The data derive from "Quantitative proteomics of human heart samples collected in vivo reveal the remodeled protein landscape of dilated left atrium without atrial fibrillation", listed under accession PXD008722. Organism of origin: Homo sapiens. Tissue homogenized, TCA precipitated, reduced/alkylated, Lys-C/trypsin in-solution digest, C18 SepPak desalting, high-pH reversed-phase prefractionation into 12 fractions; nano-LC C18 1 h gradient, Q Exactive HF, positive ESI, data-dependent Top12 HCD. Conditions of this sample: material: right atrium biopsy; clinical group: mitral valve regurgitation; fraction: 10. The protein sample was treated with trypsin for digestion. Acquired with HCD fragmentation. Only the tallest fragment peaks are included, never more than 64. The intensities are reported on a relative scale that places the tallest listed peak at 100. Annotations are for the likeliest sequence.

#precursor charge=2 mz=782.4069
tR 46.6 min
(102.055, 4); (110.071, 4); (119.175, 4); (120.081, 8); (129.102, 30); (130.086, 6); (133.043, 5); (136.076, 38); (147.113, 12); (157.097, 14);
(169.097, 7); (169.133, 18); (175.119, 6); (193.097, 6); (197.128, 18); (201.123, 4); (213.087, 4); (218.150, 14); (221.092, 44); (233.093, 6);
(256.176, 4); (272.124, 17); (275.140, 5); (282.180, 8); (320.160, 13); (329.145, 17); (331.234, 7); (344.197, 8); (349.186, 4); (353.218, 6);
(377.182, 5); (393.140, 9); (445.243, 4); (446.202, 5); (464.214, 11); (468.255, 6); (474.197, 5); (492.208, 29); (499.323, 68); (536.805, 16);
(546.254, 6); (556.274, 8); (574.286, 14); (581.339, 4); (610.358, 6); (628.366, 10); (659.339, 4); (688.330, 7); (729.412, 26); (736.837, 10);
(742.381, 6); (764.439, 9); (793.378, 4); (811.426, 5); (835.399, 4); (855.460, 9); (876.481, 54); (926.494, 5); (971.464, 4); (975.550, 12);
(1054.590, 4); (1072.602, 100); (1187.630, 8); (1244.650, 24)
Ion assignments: y1 at 147.113 | y2 at 218.150 | y3 at 331.234 | y5 at 499.323 | y6 at 628.366 | y7 at 729.412 | y8 at 876.481 | y9 at 975.550 | y10 at 1072.602 | y10^2 at 536.805 | y11 at 1187.630 | y12 at 1244.650 | b2 at 221.092 | b3 at 320.160 | b4 at 377.182 | b5 at 492.208 | b7 at 688.330 | b8 at 835.399 | y1-H2O at 129.102 | y1-NH3 at 130.086 | y2-NH3 at 201.123 | y6-H2O at 610.358 | y10-H2O at 1054.590 | b5-H2O at 474.197 | a2 at 193.097 | a4 at 349.186 | a5 at 464.214 | int(GV) at 157.097 | int(PA) at 169.097 | int(PV-CO) at 169.133 | int(PV) at 197.128 | int(DP) at 213.087 | int(VGD) at 272.124 | int(PAI) at 282.180 | int(GVGD) at 329.145 | int(PVF) at 344.197 | int(PAIA) at 353.218 | int(PVFT) at 445.243 | int(PVFTE) at 574.286 | E immonium at 102.055 | F immonium at 120.081 | Y immonium at 136.076
Rank 1: YGVGDPVFTEPAIAK (firm)
Modifications: none | Formula: C73H110N16O22 | Calculated mass: 1562.7981 Da | Error: +0.8 ppm | Explained intensity: 85% | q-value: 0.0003 | From protein: Titin (TTN, Q8WZ42) | Protein positions: 20395-20409 | Species: Homo sapiens